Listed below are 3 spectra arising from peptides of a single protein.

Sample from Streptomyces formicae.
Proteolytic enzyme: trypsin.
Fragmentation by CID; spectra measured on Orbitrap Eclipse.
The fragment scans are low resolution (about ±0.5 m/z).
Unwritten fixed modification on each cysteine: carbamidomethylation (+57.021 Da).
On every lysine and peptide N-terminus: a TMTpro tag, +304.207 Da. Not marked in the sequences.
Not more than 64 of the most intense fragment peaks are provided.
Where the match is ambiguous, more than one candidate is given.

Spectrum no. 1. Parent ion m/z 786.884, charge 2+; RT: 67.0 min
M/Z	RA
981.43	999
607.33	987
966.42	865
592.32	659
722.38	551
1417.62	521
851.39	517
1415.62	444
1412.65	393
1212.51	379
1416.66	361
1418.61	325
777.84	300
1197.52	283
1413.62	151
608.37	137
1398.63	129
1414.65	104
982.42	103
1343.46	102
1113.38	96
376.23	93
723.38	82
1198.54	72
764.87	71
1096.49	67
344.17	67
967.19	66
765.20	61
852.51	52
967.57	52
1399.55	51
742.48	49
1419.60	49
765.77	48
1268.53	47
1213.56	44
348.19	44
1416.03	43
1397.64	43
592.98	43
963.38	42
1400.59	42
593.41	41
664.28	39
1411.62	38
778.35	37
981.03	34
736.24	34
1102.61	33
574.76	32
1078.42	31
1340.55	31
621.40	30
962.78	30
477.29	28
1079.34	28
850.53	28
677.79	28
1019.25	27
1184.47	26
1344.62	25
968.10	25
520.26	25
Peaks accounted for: 344.17 y2-17, 348.19 a1, 376.23 b1, 477.29 b2, 592.32 b3, 607.33 y4, 608.37 y4 M+1, 621.40 a4, 722.38 y5, 723.38 y5 M+1, 736.24 b5, 777.84 precursor-18^2+, 851.39 b6, 852.51 b6 M+1, 963.38 y8-18, 966.42 b7, 981.43 y8, 982.42 y8 M+1, 1078.42 y9-18, 1096.49 y9, 1113.38 b8, 1197.52 y10, 1198.54 y10 M+1, 1212.51 b9, 1213.56 b9 M+1, 1398.63 b10, 1399.55 b10 M+1
Putative IDs: {"ATDGSDDFVWR": 0.99}

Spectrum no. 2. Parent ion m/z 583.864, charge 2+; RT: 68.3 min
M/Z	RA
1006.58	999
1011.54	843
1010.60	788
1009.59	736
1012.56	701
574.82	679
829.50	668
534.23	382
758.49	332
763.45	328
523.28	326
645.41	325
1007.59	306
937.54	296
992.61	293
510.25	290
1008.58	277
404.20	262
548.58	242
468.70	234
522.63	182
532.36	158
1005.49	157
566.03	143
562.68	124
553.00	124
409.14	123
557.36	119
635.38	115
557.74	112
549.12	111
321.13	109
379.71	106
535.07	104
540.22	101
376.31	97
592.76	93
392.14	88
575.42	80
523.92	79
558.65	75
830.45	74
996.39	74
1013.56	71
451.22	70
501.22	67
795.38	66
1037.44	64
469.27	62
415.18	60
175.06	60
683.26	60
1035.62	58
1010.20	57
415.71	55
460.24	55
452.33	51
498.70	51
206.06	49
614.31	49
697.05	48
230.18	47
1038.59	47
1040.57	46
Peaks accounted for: 175.06 y1, 321.13 y2-17, 376.31 a1, 392.14 y3-17, 404.20 b1, 409.14 y3, 532.36 b2, 574.82 precursor-18^2+, 635.38 y5, 645.41 b3, 758.49 b4, 763.45 y6, 829.50 b5, 830.45 b5 M+1, 992.61 b6
Putative IDs: {"VQLIAYR": 0.99}

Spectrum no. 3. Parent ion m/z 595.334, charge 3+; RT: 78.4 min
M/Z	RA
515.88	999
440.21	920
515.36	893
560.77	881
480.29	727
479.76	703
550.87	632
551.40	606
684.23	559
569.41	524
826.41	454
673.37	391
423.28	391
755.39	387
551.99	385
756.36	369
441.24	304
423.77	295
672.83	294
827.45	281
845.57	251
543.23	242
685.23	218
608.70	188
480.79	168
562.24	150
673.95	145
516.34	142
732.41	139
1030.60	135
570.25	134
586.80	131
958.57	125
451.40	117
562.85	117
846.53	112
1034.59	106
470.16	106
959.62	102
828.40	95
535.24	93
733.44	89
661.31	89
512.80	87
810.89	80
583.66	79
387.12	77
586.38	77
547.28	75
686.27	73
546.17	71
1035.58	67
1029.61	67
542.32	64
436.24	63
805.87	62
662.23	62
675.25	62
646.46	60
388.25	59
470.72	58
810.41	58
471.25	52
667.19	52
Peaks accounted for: 440.21 y4, 441.24 y4 M+1, 470.16 y9^2+, 515.36 b7^2+, 547.28 b2, 550.87 b8^2+, 569.41 y5, 570.25 y5 M+1, 586.38 b3-18, 608.70 b9^2+, 672.83 b10^2+, 684.23 y6, 685.23 y6 M+1, 732.41 b4, 755.39 y7, 826.41 y8, 827.45 y8 M+1, 845.57 b5, 846.53 b5 M+1, 958.57 b6, 1029.61 b7
Putative IDs: {"ELGQLLAADEPPAR": 0.99}

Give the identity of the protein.
Putative oxidoreductase (KY5_7111, A0A291QK86).

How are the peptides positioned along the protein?
ATDGSDDFVWR (106-116), ELGQLLAADEPPAR (149-162), VQLIAYR (285-291).

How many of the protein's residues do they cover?
9% (32 of 343 residues).